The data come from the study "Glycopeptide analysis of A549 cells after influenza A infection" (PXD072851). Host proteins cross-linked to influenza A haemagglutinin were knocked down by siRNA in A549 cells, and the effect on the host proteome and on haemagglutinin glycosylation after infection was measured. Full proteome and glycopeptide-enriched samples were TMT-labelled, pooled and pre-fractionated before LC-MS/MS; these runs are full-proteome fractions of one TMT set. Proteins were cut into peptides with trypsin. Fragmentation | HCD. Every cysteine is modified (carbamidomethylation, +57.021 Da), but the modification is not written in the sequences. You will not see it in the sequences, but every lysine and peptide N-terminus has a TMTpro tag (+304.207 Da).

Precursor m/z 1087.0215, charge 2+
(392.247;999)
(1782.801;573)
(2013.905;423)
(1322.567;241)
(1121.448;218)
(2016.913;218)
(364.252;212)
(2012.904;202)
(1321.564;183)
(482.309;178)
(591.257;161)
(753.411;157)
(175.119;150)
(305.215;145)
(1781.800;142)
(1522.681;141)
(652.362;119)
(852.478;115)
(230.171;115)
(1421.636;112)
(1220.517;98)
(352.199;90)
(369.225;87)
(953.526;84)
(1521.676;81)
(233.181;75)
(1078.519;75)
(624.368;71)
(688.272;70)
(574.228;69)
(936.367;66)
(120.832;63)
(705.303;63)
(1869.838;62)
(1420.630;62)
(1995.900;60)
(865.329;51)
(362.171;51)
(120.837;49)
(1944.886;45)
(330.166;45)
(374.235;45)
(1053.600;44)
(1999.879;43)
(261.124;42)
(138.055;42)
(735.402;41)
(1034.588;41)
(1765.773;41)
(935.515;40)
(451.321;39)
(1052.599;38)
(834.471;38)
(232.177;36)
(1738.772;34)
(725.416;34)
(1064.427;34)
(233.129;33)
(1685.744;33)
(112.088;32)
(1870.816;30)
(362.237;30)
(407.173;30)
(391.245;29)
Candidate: unassigned
Precursor neutral mass: 2172.028 Da